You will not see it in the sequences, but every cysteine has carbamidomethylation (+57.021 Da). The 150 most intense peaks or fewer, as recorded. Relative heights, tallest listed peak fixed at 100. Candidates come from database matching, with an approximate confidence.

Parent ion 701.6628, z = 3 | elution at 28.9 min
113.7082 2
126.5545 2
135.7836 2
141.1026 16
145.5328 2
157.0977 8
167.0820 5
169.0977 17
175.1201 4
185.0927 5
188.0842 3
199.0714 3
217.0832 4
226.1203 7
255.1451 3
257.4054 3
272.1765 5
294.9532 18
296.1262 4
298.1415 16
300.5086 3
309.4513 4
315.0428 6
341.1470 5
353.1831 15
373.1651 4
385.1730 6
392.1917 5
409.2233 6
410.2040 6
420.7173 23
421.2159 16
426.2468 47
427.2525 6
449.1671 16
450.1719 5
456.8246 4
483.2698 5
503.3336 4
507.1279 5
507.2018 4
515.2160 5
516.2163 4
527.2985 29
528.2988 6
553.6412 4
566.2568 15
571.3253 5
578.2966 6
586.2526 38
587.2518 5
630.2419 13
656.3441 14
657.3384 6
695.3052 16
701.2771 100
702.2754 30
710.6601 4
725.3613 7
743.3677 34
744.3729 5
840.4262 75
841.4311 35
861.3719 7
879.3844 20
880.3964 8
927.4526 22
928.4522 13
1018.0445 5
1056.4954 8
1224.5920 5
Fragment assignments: y1 at 175.1201, y2 at 272.1765, y4 at 426.2468, y5 at 527.2985, y6 at 656.3441, y7 at 743.3677, y8 at 840.4262, y8++ at 420.7173, y9 at 927.4526, y10 at 1056.4954, y12 at 1224.5920, b2 at 185.0927, b4 at 353.1831, b5 at 410.2040, b7 at 578.2966, b10 at 879.3844, y2-NH3 at 255.1451, y4-NH3 at 409.2233, y7-H2O at 725.3613, b2-H2O at 167.0820, b5-H2O at 392.1917, b10-H2O at 861.3719, a2 at 157.0977, internal PA-CO at 141.1026, internal PA at 169.0977, internal ES-H2O at 199.0714, internal ES at 217.0832, internal PAG at 226.1203, internal EPA at 298.1415, internal PAGD at 341.1470, internal PAES at 385.1730, y8++ iso1 at 421.2159, y4 iso1 at 427.2525, y5 iso1 at 528.2988, y7 iso1 at 744.3729, y8 iso1 at 841.4311, y9 iso1 at 928.4522
Call: PSPAGPAGDEPAESPSETPGPR (confidence 99%)
Mods: none; Mass error: +5.4 ppm; Explained intensity: 59%; Bond coverage: 14 of 21; Source protein: Opioid growth factor receptor (OGFR, Q9NZT2); Location: 524-545

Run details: This one is from Homo sapiens. Precursors were fragmented using HCD.